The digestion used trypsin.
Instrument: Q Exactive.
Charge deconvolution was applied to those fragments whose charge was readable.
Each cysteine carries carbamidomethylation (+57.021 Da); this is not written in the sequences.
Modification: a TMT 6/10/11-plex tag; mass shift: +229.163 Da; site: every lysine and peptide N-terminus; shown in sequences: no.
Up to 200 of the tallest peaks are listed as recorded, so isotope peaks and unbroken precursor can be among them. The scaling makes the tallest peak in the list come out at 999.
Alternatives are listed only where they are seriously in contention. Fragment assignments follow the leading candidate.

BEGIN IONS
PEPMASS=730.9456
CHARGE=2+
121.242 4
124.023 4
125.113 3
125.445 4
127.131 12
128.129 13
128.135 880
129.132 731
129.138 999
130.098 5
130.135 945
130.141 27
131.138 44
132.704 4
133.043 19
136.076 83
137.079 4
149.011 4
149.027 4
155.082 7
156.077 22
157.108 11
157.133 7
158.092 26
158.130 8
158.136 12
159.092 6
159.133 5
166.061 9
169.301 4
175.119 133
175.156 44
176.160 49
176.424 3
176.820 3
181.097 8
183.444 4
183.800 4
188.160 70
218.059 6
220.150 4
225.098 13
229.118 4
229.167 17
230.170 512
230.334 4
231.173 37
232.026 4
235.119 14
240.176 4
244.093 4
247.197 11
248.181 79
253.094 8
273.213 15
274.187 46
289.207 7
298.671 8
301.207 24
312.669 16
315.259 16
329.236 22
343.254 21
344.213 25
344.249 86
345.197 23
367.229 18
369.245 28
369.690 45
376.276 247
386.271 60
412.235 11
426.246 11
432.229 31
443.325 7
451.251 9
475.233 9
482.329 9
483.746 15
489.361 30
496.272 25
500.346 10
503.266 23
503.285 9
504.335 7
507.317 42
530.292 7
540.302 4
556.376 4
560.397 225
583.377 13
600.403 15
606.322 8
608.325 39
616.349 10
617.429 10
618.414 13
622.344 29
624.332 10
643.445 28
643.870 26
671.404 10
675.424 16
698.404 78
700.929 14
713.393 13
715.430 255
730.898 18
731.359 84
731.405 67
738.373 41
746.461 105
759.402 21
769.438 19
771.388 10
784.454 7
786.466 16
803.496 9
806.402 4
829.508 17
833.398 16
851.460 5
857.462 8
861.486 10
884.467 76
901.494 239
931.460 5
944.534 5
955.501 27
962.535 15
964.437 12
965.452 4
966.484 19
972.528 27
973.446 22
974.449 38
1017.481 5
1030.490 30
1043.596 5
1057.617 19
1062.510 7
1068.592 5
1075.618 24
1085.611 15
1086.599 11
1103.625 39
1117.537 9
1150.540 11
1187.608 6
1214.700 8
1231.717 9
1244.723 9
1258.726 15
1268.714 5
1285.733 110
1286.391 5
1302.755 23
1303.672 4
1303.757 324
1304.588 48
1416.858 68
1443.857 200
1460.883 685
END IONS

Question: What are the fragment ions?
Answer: 129.14: reporter; 130.14: reporter; 128.14: reporter; 129.13: reporter; 1460.88: precursor; 230.17: intact tag; 715.43: b4; 376.28: y1; 901.49: b6; 560.40: y3; 746.46: y5; 698.40: b4-NH3; 884.47: b6-NH3; 386.27: b1; 131.14: reporter; 231.17: intact tag 13C; 489.36: y2; 130.14: reporter; 972.53: b7; 955.50: b7-NH3; 1075.62: y8; 769.44: b5-NH3; 1057.62: y8-H2O; 675.42: y4; 786.47: b5; 600.40: b3; 962.54: y7; 1085.61: b8; 128.13: reporter; 583.38: b3-NH3; 127.13: reporter; 861.49: y6; 451.25: b6²⁺; 482.33: b2-NH3; 944.53: a7; 1068.59: b8-NH3

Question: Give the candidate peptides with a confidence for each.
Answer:
1) RLTDADAIK [very strong, 99%]

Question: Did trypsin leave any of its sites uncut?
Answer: Missed after R1; count 1.

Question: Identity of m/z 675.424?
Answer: m/z 675.424: y4, the last 4 residues (DAIK), charge 1+.